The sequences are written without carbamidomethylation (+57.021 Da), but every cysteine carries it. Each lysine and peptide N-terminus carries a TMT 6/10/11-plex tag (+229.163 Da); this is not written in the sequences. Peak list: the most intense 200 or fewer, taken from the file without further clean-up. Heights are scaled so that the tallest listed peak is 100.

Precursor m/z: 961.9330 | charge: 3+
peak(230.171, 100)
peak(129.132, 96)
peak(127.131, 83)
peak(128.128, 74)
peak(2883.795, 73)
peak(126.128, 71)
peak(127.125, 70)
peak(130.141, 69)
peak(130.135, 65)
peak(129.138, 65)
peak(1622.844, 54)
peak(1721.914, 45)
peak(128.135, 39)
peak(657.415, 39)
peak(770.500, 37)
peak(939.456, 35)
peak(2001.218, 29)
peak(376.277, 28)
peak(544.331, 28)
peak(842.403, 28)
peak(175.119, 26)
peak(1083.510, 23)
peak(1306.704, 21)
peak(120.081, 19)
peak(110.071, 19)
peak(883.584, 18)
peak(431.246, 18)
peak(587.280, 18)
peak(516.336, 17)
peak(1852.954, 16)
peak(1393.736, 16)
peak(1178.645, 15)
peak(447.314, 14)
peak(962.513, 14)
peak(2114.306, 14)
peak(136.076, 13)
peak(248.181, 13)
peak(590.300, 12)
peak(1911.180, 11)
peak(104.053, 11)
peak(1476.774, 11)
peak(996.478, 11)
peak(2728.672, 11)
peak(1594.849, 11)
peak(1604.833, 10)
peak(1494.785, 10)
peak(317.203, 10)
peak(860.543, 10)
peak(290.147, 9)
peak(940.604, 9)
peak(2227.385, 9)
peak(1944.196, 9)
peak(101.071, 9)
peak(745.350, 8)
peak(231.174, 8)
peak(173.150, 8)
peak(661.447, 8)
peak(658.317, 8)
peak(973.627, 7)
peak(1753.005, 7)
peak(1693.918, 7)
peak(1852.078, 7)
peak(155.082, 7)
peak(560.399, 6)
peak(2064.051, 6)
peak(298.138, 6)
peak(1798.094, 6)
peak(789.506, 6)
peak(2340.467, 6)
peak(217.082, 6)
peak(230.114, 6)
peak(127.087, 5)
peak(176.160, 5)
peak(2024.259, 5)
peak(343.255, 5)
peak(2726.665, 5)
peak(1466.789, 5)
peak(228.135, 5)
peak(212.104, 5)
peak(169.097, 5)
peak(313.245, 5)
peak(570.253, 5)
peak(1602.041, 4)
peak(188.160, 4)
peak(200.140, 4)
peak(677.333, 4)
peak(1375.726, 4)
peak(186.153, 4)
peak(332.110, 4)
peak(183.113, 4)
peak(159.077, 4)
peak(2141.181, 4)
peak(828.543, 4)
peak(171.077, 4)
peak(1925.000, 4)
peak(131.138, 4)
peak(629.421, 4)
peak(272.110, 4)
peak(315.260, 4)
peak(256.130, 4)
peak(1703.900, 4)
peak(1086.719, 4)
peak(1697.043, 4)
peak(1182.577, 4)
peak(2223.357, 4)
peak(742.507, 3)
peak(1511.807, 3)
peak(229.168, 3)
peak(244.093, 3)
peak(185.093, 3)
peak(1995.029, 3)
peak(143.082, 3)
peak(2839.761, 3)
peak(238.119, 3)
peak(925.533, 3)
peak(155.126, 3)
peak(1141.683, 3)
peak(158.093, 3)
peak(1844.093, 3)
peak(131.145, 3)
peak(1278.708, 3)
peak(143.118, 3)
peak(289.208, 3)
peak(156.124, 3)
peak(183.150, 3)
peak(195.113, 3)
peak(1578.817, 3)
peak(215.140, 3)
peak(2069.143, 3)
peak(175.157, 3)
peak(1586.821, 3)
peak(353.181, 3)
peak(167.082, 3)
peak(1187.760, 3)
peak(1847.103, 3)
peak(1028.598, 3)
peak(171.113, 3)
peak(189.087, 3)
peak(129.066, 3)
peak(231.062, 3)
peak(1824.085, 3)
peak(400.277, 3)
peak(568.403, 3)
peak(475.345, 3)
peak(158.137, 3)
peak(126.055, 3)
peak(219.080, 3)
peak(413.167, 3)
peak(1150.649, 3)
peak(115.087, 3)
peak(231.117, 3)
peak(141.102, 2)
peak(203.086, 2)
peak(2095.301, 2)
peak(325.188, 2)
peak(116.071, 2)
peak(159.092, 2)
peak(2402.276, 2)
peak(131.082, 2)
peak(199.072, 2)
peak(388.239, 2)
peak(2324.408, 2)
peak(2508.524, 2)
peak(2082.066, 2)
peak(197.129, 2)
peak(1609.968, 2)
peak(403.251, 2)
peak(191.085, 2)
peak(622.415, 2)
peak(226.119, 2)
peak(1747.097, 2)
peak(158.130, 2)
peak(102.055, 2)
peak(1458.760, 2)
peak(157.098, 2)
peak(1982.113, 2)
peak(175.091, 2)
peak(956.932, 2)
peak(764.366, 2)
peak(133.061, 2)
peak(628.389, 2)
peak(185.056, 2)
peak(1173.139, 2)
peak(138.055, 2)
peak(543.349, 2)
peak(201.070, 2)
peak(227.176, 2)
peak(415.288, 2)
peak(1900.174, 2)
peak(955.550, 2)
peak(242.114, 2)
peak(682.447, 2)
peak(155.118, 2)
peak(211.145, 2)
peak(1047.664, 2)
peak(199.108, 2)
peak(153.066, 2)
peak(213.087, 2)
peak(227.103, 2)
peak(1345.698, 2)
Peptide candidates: {"SNILLLGPTGSGKTLLAQTLAK": "99%"}
Mods: only the fixed ones
Intensity explained: 58%
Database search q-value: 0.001
Source protein: ATP-dependent clpX-like chaperone, mitochondrial (CLPX, O76031)
Organism: Homo sapiens
Precursor neutral mass: 2882.777 Da
Stretches of unproven order: P8-S11, G12-K13
Labelled peaks: [(101.07, "Imm-Q"), (126.13, "reporter ion"), (127.13, "reporter ion"), (127.13, "reporter ion"), (128.13, "reporter ion"), (128.14, "reporter ion"), (129.13, "reporter ion"), (129.14, "reporter ion"), (130.14, "reporter ion"), (130.14, "reporter ion"), (131.14, "reporter ion"), (131.15, "reporter ion"), (230.17, "whole tag"), (231.17, "whole tag isotope"), (238.12, "int GPT-H2O"), (256.13, "int GPT"), (289.21, "a1"), (317.20, "b1"), (376.28, "y1"), (403.25, "a2"), (431.25, "b2"), (447.31, "y2"), (516.34, "a3"), (544.33, "b3"), (560.40, "y3"), (629.42, "a4"), (657.42, "b4"), (661.45, "y4"), (742.51, "a5"), (770.50, "b5"), (789.51, "y5"), (860.54, "y6"), (883.58, "b6"), (940.60, "b7"), (973.63, "y7"), (1086.72, "y8"), (1187.76, "y9"), (1602.04, "y11"), (1697.04, "b13"), (1798.09, "b14"), (1911.18, "b15"), (1944.20, "y15"), (2001.22, "y16"), (2024.26, "b16"), (2095.30, "b17"), (2114.31, "y17"), (2223.36, "b18"), (2227.39, "y18"), (2324.41, "b19"), (2340.47, "y19"), (2508.52, "b21"), (2883.80, "p")]

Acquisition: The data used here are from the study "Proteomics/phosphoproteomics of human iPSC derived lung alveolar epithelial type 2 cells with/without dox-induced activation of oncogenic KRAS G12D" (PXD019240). The specimen is from Homo sapiens. Sample details: strain: iPSC line with NKX2-1 GFP and SFTPC tdTomato reporters; material: iPSC-derived alveolar epithelial type 2 cells; genotype: doxycycline-inducible KRAS G12D in AAVS1; extract: whole proteome; tmt mix: doxycycline vs vehicle. Protease used: trypsin. Instrument | Q Exactive HF-X. The software merged each recognised isotope cluster into one peak at charge 1.